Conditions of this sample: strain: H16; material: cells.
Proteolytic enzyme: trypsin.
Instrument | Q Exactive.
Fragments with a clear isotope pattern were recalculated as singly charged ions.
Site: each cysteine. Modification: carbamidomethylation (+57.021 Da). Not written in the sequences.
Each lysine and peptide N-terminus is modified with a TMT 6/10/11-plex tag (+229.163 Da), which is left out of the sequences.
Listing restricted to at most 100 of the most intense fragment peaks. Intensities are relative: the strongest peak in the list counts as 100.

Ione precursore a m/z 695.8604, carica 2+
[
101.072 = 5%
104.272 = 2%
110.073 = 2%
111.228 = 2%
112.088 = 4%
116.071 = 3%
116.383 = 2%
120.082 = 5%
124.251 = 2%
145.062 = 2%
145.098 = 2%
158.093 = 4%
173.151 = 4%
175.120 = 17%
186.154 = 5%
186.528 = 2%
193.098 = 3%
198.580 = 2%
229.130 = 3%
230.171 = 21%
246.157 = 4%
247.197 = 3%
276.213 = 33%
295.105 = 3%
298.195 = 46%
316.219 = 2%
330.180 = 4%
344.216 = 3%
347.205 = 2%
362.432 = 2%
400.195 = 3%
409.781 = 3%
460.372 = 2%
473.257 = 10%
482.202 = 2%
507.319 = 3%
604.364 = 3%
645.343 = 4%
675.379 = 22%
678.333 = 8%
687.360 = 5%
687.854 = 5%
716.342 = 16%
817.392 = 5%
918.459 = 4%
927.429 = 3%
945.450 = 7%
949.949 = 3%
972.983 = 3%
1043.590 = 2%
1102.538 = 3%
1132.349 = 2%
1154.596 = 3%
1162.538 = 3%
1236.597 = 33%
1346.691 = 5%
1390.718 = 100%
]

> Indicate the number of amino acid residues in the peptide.
Peptide length = 10 residues.

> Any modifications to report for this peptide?
The answer is no.

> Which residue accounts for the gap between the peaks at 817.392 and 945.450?
Taking the difference yields 128.058, in agreement with glutamine (Q), residue mass 128.059.

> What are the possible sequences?
#1 NEQDTQVTAR (0.99)

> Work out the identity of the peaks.
1390.718,precursor+
675.379,y6+
230.171,intact tag
175.120,y1+
716.342,b4+
473.257,b2+
945.450,b6+
101.072,imm Q
817.392,b5+
918.459,y8+
158.093,y1-NH3+
246.157,y2+
112.088,imm R-NH3
330.180,y3-NH3+
344.216,b1+
927.429,b6-H2O+
229.130,y2-NH3+
316.219,a1+
347.205,y3+

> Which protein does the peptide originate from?
Hypothetical membrane associated protein (H16_A2492, Q0K8U1), residues 278 to 287.

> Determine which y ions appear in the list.
y1, y2, y3, y6 and y8.

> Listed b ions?
b1, b2, b4, b5 and b6.

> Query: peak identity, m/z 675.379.
m/z 675.379 corresponds to y6+, i.e. the last 6 residues (TQVTAR), charge 1+.